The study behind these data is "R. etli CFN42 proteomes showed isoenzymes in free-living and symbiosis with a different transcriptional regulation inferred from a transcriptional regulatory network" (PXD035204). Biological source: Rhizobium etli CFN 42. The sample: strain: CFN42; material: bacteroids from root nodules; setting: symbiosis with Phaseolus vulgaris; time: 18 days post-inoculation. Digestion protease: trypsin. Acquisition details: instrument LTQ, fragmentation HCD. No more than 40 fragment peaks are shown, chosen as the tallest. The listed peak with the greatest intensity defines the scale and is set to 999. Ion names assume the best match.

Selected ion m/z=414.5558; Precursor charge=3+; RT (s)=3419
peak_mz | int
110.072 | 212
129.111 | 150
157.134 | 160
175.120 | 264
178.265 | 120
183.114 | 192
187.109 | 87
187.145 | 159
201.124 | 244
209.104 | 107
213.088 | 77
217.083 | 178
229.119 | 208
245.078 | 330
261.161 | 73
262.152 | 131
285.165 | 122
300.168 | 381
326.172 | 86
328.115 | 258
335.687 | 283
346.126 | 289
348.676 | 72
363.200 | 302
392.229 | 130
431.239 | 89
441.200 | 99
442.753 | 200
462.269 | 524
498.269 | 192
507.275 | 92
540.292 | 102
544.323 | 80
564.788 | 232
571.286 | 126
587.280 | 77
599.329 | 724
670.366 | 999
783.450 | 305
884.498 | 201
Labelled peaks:
ion	m/z
y1	175.12
y2	262.15
y3	363.20
y4	462.27
y5	599.33
y5++	300.17
y6	670.37
y6++	335.69
y7	783.45
y7++	392.23
y8	884.50
y8++	442.75
y9++	507.28
y10++	564.79
b2	229.12
y9-H2O++	498.27
b4-H2O	441.20
a2	201.12
AH internal	209.10
DE-CO internal	217.08
DE internal	245.08
DET-H2O internal	328.12
DET internal	346.13
immonium H	110.07
Possible sequences:
1. LDETIAHVTSR: very high, 99%
Explained intensity: 80% | Backbone bonds with an ion: 10 of 10 | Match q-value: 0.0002 | Protein: Bifunctional protein PutA (putA, Q2JYR2) | Position in protein: 980-990 | Organism: Rhizobium etli | Observed mass: 1240.646 Da | Order taken from the database: none